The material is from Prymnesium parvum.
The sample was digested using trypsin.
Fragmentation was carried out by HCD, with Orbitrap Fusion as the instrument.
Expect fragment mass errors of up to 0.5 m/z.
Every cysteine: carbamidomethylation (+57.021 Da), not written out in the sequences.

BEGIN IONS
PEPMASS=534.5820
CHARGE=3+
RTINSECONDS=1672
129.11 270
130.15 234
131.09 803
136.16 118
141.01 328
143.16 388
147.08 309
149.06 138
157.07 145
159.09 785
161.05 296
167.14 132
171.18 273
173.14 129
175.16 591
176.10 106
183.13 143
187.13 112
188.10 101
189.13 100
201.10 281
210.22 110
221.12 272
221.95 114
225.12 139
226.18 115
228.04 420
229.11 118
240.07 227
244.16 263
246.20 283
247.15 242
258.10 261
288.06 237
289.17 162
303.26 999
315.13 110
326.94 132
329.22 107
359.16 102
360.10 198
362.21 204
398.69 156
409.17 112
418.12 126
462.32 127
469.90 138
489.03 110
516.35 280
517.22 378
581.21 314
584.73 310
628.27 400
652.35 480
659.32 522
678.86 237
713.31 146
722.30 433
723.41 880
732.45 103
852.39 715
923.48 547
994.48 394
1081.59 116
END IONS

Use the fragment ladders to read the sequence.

Neutral mass 1600.724 Da (precursor m/z 534.5820, 3+).

y-ion ladder, read starting at the C-terminus, from H2O plus a proton (19.018):
y1 175.16: +156.14 = R
y2 303.26: +128.10 = K/Q
y3 418.12: +114.86 = D
y4 581.21: +163.09 = Y
y5 652.35: +71.14 = A
y6 723.41: +71.06 = A
y7 852.39: +128.98 = E
y8 923.48: +71.09 = A
y9 994.48: +71.00 = A
y10 1081.59: +87.11 = S
Last y -> MH+ (whole peptide): 520.14 = a stretch of undetermined residues

b fragments, read from the N-terminus, starting with one proton (1.007):
b2 159.09: +158.08 = possibly A + S, or G + T (order not shown)
b3 246.20: +87.11 = S

b 246.20 plus y 1081.59 differs from the neutral mass plus two protons by 274.95 = possibly C(+57.02) + D, or F + K/Q, or K/Q + M(+15.99) (order not shown)

Together the steps give (158.08 Da)S(274.95 Da)SAAEAAYD(K/Q)R, with each open stretch written as its mass.

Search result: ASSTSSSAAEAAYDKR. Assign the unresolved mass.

AS accounts for the 158.08 gap (calc. 158.069).
TSS accounts for the 274.95 gap (calc. 275.112).
Whole peptide: calculated 1600.733 Da, measured 1600.724.

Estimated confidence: confident
Fragment annotation: 131.09 -> a2+, 136.16 -> immonium Y, 159.09 -> b2+, 175.16 -> y1+, 246.20 -> b3+, 303.26 -> y2+, 329.22 -> b4-H2O+, 362.21 -> y6++, 418.12 -> y3+, 462.32 -> y8++, 581.21 -> y4+, 584.73 -> y11++, 628.27 -> y12++, 652.35 -> y5+, 678.86 -> y13++, 722.30 -> y14++, 723.41 -> y6+, 852.39 -> y7+, 923.48 -> y8+, 994.48 -> y9+, 1081.59 -> y10+